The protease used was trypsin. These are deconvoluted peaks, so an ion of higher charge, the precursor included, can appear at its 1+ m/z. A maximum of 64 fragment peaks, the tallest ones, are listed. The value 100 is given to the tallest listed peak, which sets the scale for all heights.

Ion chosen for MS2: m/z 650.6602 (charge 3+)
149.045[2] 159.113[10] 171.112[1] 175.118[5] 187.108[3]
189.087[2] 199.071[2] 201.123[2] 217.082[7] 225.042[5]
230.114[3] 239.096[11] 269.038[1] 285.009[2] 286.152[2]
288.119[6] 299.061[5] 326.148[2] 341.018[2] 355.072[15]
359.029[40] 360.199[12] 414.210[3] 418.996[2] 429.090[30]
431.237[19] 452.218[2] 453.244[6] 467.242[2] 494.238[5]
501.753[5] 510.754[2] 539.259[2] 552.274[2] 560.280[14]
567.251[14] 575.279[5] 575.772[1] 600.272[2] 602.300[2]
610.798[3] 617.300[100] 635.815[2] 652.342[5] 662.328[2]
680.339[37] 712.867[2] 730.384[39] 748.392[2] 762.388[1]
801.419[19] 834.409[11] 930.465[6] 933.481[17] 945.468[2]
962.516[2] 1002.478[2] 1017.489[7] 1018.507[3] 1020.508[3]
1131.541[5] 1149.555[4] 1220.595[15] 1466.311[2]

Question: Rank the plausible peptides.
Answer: SVDQHIPGVSEALGEAGQR (99%)

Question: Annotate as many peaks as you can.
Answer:
617.300 y6
730.384 y7
680.339 b6
431.237 y4
801.419 y8
933.481 b9
1220.595 b12
560.280 y5
567.251 b5
360.199 y3
834.409 b8
159.113 a2
217.082 int. SE
1017.489 y10
288.119 int. SEA
930.465 y9
494.238 int. DQHI
501.753 b10-H2O²⁺
575.279 b11²⁺
652.342 a6
175.118 y1
1131.541 b11-H2O
1149.555 b11
414.210 y4-NH3
610.798 b12²⁺
187.108 b2
1020.508 b10
539.259 a5
510.754 b10²⁺
467.242 b9²⁺
199.071 int. SE-H2O
635.815 y13²⁺
189.087 int. SE-CO
600.272 y6-NH3
286.152 y2-NH3
662.328 b6-H2O
171.112 int. LG

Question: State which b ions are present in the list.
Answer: b2, b5, b6, b8, b9, b10, b11 and b12.

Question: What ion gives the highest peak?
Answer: The signal at m/z 617.300 corresponds to y6, namely the last 6 residues (GEAGQR), charge 1+.

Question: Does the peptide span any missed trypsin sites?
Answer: Count: 0.